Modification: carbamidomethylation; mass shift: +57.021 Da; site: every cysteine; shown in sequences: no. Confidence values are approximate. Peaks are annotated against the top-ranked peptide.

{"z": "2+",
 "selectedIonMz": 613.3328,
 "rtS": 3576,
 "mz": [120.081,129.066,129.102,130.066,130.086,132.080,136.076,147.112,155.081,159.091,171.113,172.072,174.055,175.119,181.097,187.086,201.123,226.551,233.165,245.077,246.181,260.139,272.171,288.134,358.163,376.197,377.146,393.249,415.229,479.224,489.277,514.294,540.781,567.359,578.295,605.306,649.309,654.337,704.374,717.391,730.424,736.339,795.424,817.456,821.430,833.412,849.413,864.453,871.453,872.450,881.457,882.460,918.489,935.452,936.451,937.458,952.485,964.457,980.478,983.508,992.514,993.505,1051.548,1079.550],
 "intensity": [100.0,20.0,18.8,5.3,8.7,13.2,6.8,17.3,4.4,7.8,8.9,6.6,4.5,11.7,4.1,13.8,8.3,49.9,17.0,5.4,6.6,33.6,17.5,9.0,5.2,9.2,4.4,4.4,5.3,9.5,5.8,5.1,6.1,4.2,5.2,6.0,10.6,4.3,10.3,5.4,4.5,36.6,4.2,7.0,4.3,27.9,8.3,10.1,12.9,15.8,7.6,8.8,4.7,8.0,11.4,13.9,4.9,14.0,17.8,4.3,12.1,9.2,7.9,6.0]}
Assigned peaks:
120.081: imm. F
833.412: b7
129.102: y1-18
980.478: b8
147.112: y1
704.374: b6
130.086: y1-17
1051.548: y9-18
246.181: y2
1079.550: b9
605.306: b5
952.485: y8-18
393.249: y3
Peptide candidates: {"RVDSFVEFVK": "almost certain"}
Modifications: none
Formula: C57H88N14O16
Error: +0.6 ppm
Share of listed intensity explained: 31%
Species: Fervidobacterium changbaicum
Cleavage: one end was not made by the enzyme
Residues whose order the peaks leave open: R1-F5

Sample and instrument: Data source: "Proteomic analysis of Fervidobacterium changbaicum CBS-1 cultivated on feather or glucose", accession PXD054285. The sample originates from Fervidobacterium changbaicum. Experimental condition: strain: CBS-1; genome: CP026721. Protease used: trypsin. The instrument was Orbitrap Exploris 480.